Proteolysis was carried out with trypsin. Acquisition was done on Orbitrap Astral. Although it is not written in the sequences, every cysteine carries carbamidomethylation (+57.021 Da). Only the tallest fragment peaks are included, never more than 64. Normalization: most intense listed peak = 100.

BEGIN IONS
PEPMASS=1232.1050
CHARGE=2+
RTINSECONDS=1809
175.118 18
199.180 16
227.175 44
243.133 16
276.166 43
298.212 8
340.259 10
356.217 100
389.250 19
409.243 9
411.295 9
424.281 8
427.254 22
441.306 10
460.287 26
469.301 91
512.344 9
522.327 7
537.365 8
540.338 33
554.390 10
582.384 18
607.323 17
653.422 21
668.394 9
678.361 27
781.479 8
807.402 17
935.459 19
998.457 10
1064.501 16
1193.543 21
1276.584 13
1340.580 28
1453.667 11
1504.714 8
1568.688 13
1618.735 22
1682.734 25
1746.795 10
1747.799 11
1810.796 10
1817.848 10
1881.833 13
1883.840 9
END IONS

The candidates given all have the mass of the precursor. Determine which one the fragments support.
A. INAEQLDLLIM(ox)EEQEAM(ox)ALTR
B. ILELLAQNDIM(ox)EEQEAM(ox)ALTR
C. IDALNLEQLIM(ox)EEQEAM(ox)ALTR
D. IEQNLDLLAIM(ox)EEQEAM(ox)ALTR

The answer is ILELLAQNDIM(ox)EEQEAM(ox)ALTR, option B. Matching b and y ions: 12 for A, 22 for B, 12 for C and 13 for D.

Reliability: almost certain, 99%
Peak labels:
356.217 b(3)
469.301 b(4)
227.175 b(2)
276.166 y(2)
1340.580 y(11)
678.361 y(6)
460.287 y(4)
1682.734 y(14)
427.254 int. ELLA
1618.735 y(14)-CH4SO
1193.543 y(10)
653.422 b(6)
935.459 y(8)
389.250 y(3)
175.118 y(1)
582.384 b(5)
607.323 y(5)
807.402 y(7)
1064.501 y(9)
243.133 int. LE
199.180 a(2)
1276.584 y(11)-CH4SO
1881.833 y(16)
1568.688 y(13)
1747.799 y(15)-CH4SO isotope
1453.667 y(12)
1810.796 y(15)
554.390 a(5)
441.306 a(4)
1746.795 y(15)-CH4SO
781.479 b(7)
298.212 int. LLA